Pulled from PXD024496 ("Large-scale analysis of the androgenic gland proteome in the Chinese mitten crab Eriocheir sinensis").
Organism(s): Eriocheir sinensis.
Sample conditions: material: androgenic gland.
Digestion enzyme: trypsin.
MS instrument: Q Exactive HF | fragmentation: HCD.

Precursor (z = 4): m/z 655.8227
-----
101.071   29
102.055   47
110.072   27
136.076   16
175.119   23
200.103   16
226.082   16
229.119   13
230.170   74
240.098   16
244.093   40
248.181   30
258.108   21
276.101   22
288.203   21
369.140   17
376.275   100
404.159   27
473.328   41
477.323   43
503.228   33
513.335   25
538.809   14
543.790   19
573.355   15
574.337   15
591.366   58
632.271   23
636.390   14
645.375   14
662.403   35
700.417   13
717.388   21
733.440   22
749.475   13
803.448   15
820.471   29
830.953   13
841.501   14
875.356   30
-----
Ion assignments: 376.275 = y1 | 230.170 = intact tag | 591.366 = y3 | 102.055 = imm E | 477.323 = y2 | 244.093 = int(EN) | 662.403 = y4 | 503.228 = b4 | 875.356 = b7 | 820.471 = y6 | 101.071 = imm Q | 404.159 = b3 | 632.271 = b5 | 276.101 = b2 | 733.440 = y5 | 258.108 = int(QE) | 240.098 = int(QE-H2O) | 226.082 = int(EN-H2O) | 200.103 = int(QA) | 574.337 = y3-NH3 | 803.448 = y6-NH3 | 573.355 = y3-H2O | 645.375 = y4-NH3 | 229.119 = int(VE)
Candidate: M(+15.99)QQVENELDQAQEQLSAANTK(+229.16) 0.99
Modified residues: oxidation on M1 and a TMT 6/10/11-plex tag on K21
Elemental formula: C104[13C]4H179N30[15N]O42S
Calculated mass: 2619.2649 Da
Intensity explained: 70%
Bonds covered: 11 of 20
Protein: Tropomyosin (A4URH3)
Location: 50-70
Measured neutral mass: 2619.262 Da